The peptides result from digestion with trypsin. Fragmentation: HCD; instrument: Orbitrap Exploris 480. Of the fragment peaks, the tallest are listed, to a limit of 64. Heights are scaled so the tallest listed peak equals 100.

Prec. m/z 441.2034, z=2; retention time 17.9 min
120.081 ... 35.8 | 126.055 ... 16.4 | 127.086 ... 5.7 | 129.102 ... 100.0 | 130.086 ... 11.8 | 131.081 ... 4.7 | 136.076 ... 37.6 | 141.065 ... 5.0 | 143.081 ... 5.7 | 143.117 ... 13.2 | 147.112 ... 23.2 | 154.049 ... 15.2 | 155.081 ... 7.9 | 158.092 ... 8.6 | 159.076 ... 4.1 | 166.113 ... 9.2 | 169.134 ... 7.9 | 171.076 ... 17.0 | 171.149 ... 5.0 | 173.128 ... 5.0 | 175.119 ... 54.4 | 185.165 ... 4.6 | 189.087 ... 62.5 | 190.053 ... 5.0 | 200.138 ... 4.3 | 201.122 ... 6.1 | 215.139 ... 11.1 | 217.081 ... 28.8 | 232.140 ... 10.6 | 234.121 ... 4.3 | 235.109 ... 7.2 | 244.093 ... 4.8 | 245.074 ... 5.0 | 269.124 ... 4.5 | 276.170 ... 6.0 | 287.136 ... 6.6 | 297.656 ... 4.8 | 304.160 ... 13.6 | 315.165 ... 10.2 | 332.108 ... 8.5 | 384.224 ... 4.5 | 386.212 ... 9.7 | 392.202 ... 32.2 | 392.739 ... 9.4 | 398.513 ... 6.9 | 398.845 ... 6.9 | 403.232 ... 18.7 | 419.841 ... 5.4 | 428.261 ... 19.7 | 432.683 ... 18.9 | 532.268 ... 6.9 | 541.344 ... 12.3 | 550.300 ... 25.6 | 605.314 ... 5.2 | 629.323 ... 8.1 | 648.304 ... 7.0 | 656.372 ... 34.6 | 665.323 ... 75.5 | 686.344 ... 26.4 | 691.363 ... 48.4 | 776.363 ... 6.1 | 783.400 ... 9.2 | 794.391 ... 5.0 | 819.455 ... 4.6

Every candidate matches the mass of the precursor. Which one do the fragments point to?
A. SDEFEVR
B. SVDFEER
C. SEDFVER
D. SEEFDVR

C: SEDFVER.

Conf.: 99%
Fragment matches: 665.323 y5, 189.087 a2, 175.119 y1, 120.081 Imm-F, 217.081 b2, 550.300 y4, 403.232 y3, 304.160 y2, 158.092 y1-17, 332.108 b3, 287.136 y2-17